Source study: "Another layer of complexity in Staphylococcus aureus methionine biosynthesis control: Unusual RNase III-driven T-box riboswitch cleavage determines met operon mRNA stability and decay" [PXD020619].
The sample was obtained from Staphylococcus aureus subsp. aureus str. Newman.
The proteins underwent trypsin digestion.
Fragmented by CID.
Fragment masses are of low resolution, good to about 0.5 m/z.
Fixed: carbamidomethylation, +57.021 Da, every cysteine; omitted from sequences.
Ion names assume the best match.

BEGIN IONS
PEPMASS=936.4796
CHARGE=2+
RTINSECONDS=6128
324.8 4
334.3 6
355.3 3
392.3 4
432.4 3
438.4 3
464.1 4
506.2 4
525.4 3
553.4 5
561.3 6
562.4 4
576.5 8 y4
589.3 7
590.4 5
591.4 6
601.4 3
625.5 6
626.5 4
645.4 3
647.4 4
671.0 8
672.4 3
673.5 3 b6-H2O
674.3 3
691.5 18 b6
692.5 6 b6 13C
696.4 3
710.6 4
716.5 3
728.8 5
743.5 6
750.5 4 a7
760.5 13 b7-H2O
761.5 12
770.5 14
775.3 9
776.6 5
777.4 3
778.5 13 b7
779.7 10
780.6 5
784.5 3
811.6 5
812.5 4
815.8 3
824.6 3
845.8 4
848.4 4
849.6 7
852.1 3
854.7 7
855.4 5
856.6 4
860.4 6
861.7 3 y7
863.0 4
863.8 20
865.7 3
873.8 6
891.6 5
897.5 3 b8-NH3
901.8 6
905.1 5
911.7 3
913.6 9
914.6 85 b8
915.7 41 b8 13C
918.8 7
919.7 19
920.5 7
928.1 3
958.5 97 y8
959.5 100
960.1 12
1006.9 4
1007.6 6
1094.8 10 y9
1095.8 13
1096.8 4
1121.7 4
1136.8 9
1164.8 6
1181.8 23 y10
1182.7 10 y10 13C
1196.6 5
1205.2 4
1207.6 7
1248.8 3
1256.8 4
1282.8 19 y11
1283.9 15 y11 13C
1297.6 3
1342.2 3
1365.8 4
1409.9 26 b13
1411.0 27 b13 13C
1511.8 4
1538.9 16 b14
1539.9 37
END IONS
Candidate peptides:
1. VVYDITSK(+8)PPSTIEWE (confidence 0.99)
PTMs: a heavy SILAC label on K8
Theoretical neutral mass: 1870.9444 Da
Precursor mass error: +0.1 ppm
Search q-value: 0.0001
From protein: GMP synthase [glutamine-hydrolyzing] (guaA, A6QE71)
Species: Staphylococcus aureus
Stretches of unproven order: V1-I5, P10-T12, W15-E16